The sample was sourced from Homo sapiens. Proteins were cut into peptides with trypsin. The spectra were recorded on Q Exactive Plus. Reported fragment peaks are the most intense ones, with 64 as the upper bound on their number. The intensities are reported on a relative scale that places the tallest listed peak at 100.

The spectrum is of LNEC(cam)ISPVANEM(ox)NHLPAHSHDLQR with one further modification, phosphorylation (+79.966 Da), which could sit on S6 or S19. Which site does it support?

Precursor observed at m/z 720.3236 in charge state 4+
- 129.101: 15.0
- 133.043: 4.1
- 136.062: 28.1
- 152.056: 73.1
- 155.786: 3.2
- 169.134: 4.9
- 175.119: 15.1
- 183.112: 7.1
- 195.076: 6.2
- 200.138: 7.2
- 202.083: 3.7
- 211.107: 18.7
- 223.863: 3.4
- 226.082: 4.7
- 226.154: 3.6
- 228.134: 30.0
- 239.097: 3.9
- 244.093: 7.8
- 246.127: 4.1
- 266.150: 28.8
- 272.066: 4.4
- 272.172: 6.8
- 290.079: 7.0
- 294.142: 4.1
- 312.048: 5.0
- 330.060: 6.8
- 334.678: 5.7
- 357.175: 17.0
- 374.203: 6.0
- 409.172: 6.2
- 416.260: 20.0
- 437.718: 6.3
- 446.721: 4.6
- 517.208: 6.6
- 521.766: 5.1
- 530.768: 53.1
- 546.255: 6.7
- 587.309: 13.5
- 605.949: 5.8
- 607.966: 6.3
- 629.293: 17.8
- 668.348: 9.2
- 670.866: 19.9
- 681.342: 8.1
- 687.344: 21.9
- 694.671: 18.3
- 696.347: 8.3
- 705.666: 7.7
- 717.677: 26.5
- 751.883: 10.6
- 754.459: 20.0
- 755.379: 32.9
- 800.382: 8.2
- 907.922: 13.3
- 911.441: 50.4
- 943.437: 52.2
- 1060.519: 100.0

ion(s): y9++ at 530.768, y16++ at 943.437 and y9 at 1060.519 | fits: S6 | does not fit: S19. It sits on S6: LNEC(cam)IS(ph)PVANEM(ox)NHLPAHSHDLQR.

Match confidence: 0.99
Peak identities: 1060.519: y9 | 530.768: y9++ | 943.437: y16++ | 911.441: y16-CH4SO++ | 755.379: y6 | 228.134: b2 | 266.150: y4++ | 416.260: y3 | 211.107: b2-NH3 | 694.671: y18+++ | 629.293: y16+++ | 357.175: b3 | 175.119: y1 | 587.309: y10++ | 907.922: y15++ | 668.348: y5 | 244.093: internal NE | 200.138: a2 | 290.079: internal EC(cam) | 517.208: b4 | 437.718: y7-H2O++ | 334.678: y5++ | 521.766: y9-H2O++ | 226.082: internal NE-H2O | 446.721: y7++ | 133.043: imm C(cam)